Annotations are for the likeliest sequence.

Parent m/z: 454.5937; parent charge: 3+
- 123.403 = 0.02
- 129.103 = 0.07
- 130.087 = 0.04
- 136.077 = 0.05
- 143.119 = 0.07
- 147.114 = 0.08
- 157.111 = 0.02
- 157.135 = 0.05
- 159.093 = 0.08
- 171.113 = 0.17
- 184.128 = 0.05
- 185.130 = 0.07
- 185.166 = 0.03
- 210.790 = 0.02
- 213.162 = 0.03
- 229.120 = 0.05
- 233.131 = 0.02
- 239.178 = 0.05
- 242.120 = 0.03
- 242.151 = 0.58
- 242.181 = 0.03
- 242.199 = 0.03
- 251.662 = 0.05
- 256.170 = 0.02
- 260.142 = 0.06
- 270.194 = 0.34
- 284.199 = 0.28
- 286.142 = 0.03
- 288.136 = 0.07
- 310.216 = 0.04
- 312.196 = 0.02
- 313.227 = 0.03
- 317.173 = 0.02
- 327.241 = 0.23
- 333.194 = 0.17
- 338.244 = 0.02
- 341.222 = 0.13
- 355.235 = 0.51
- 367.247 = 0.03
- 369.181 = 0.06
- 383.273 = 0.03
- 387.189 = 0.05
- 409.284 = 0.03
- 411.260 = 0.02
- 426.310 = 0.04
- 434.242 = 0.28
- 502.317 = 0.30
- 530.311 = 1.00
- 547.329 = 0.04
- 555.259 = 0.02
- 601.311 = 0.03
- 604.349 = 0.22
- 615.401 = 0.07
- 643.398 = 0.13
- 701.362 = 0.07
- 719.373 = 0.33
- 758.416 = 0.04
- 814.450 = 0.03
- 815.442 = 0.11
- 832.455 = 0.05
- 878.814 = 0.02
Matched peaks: 129.10 y1-H2O, 130.09 y1-NH3, 136.08 imm(Y), 143.12 int(GI-CO), 147.11 y1, 159.09 imm(W), 171.11 int(GI), 184.13 b3++, 229.12 int(LD), 242.20 a2, 260.14 int(TW-CO), 270.19 b2, 286.14 int(LDG), 288.14 int(TW), 333.19 y2, 367.25 b3, 387.19 int(DGIT), 434.24 y3, 502.32 a4, 530.31 b4, 547.33 y4, 604.35 y5, 615.40 a5, 643.40 b5, 701.36 y6-H2O, 719.37 y6, 814.45 y7-H2O, 815.44 b7, 832.46 y7
Possible peptides:
* RLPYLDGITWK | secure
Theoretical neutral mass: 1360.7503 Da | Intensity explained: 61% | Backbone bonds with an ion: 9 of 10 | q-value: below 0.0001 | From protein: Heme-binding protein A (DEACI_0294, A0A8S0W1P5) | Position in protein: 268-278 | Precursor neutral mass: 1360.759 Da

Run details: Species sampled: Acididesulfobacillus acetoxydans. Recorded for this sample: strain: DSM 29876; material: cells; medium: anoxic basal medium with glycerol and yeast extract; time: mid-exponential phase; treatment: nitrate as electron acceptor (20 mM nitrate). Protease: trypsin. Acquisition: HCD on Orbitrap Exploris 480.